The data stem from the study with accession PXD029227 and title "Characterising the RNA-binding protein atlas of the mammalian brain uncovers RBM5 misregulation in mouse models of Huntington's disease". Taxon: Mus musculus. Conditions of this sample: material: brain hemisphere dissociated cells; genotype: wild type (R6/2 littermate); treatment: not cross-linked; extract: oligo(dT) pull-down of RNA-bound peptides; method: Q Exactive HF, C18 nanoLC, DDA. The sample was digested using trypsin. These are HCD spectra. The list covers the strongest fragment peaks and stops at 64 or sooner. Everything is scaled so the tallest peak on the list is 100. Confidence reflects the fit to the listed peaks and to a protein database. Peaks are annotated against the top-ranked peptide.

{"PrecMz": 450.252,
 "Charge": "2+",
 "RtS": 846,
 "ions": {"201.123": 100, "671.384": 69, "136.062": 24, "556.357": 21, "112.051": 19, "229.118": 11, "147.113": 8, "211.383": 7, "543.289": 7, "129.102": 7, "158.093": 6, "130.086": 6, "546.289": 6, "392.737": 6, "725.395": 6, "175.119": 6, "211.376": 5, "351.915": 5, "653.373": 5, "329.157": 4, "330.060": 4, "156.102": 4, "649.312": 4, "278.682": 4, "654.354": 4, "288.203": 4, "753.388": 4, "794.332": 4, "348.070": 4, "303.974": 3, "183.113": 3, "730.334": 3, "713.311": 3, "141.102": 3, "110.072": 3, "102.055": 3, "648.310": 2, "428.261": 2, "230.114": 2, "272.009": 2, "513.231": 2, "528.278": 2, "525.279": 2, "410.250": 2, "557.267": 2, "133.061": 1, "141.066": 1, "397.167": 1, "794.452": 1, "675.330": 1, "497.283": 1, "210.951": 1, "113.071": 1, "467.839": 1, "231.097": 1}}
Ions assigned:
m/z 147.113: y1
m/z 556.357: y5
m/z 278.682: y5++
m/z 671.384: y6
m/z 392.737: y7++
m/z 229.118: b2
m/z 557.267: b5
m/z 753.388: b7
m/z 129.102: y1-H2O
m/z 130.086: y1-NH3
m/z 653.373: y6-H2O
m/z 654.354: y6-NH3
m/z 201.123: a2
m/z 725.395: a7
m/z 329.157: internal DGR
m/z 410.250: internal GRPV
Putative peptide: DIDGRPVK (0.99)
Molecular formula: C38H66N12O13
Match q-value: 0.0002
Source protein: Dehydrogenase/reductase SDR family member 1 (Dhrs1, Q99L04)
Protein positions: 266-273
Precursor neutral mass: 898.489 Da
Order taken from the database: G4-R5, P6-V7